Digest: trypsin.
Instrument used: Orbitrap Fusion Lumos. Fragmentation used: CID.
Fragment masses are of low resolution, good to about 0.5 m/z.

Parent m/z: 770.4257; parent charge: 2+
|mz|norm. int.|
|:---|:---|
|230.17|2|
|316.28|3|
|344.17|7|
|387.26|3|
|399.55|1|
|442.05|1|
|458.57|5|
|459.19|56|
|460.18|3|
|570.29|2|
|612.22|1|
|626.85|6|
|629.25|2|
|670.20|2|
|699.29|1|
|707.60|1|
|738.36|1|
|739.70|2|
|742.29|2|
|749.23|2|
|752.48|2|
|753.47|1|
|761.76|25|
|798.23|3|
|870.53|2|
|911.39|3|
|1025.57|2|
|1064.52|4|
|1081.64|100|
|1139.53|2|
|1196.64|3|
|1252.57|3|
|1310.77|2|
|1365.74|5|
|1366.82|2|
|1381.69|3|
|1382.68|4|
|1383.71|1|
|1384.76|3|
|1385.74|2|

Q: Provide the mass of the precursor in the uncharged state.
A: 1538.837 Da; that is (m/z − 1.00728) times 2.

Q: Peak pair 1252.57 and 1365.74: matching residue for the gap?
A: A difference of 113.17 is observed; it matches leucine or isoleucine (L/I), residue mass 113.08.

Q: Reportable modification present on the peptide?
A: Yes, the peptide is modified: a TMT 6/10/11-plex tag on the N-terminus.

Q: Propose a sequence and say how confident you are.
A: [TMT6plex]-NDPNQLNNLIR
Match probability: 0.99

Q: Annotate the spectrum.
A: {"y(9)": 1081.64, "y(10)": 1196.64, "b(1)": 344.17, "b(2)": 459.19, "b(5)": 798.23, "b(6)": 911.39, "b(7)": 1025.57, "b(8)": 1139.53, "b(9)": 1252.57, "b(10)": 1365.74, "y(9)-NH3": 1064.52, "a(1)": 316.28, "b(2) 13C": 460.18, "b(10) 13C": 1366.82}

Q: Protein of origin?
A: Cytidine monophosphate-N-acetylneuraminic acid hydroxylase (Cmah, Q61419), residues 379 to 389.

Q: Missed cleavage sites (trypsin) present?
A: Missed cleavages: none.

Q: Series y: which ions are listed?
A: y9 and y10.

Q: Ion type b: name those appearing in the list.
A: b1, b2, b5, b6, b7, b8, b9 and b10.